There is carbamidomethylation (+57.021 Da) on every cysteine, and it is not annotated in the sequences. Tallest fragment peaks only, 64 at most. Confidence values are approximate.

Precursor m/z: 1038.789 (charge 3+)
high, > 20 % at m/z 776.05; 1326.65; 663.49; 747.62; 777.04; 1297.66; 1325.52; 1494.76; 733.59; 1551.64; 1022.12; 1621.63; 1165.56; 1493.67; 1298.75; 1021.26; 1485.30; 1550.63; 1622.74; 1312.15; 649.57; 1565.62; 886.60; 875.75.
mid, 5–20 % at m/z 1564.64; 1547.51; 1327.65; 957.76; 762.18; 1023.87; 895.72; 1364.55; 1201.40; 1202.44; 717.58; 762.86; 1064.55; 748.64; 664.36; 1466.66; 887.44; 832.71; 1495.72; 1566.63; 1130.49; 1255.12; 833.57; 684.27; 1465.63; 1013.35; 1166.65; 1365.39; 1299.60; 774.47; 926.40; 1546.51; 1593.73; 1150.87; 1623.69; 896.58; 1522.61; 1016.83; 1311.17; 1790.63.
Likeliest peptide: NSMHVDMADEAYSIGPAPSQQS[Formyl]YLSMEK (doubtful, 30%) or NSMHVDMADEAYSIGPAPSQQSYLS[Formyl]MEK (doubtful, 5%) or something else (leaning, 65%)
The peaks do not settle the modification site.
Observed mass: 3113.345 Da
Fragment annotation under the best match:
1013.35: y8
1325.52: y11
663.49: y11++
1493.67: y13
747.62: y13++
1550.63: y14
776.05: y14++
832.71: y15++
875.75: y16++
957.76: y17++
684.27: b6
1130.49: b10
1201.40: b11
1364.55: b12
1564.64: b14
1621.63: b15
1311.17: b24++
1365.39: b12 13C
1494.76: y13 13C
1565.62: b14 13C
1622.74: b15 13C

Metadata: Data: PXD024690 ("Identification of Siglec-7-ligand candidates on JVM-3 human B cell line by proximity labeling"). Sample organism: Homo sapiens. Proximity labeling was used to identify Siglec-7 counterreceptor proteins on the chronic lymphocytic leukemia B cell line JVM-3. Cells were labeled with peroxidase-complexed wild-type Siglec-7-Fc or the binding-deficient Siglec-7(R124A)-Fc control, and biotinylated proteins were captured and identified by LC-MS/MS. The sample: strain: JVM-3; material: cells; treatment: Siglec-7(R124A)-Fc binding-deficient control bait; extract: streptavidin pull-down of proximity-biotinylated proteins. Proteins were subjected to digestion with trypsin. The measurements used LTQ Orbitrap Elite as the mass spectrometer and CID for fragmentation. The fragment scans are low resolution (about ±0.5 m/z).